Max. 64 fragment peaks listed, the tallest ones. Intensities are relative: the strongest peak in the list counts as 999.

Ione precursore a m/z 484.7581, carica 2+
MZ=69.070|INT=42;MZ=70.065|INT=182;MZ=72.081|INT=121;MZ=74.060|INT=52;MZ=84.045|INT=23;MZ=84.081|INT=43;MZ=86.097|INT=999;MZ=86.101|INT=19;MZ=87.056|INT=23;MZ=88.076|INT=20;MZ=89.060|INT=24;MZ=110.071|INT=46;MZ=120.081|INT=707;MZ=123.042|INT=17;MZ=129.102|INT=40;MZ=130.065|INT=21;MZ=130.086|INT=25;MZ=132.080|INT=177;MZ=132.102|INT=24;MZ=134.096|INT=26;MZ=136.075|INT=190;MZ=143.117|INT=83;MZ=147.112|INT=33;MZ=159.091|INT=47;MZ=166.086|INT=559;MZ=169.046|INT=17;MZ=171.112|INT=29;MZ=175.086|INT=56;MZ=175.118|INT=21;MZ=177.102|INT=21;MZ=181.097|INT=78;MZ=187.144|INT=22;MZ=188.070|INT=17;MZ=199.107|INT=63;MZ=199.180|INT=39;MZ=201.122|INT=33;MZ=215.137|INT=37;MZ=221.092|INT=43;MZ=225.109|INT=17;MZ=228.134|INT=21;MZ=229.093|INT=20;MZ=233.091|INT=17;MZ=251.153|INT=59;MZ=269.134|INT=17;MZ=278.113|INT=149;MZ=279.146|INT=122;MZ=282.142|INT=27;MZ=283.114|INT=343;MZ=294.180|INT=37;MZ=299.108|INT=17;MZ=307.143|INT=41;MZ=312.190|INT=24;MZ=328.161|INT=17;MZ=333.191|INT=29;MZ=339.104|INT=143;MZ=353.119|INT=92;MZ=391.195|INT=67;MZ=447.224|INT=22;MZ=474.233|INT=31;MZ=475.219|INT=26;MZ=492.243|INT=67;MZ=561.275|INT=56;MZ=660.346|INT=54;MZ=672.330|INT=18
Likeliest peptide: YNLTPTIF (0.85); else none of these (0.15)
PTMs: none
Monoisotopic mass: 967.5015 Da
Error: +0.2 ppm
Matched intensity: 61%
Cleavages seen: 4 of 7
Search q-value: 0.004
Order not shown by the fragments: Y1-N2, P5-I7
Interpreted peaks:
mz,ion
70.065,Imm-P
74.060,Imm-T
86.097,Imm-L/I
87.056,Imm-N
120.081,Imm-F
136.075,Imm-Y
166.086,y1
171.112,internal-TP-CO
181.097,internal-TP-H2O
187.144,internal-LT-CO
199.107,internal-TP
215.137,internal-LT
228.134,internal-NL
278.113,b2
294.180,internal-LTP-H2O
312.190,internal-LTP
391.195,b3
474.233,b4-H2O
475.219,b4-NH3
492.243,b4
672.330,b6-H2O

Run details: Recorded for this sample: material: liver. Enzyme used for proteolysis: trypsin. Fragmentation type: HCD.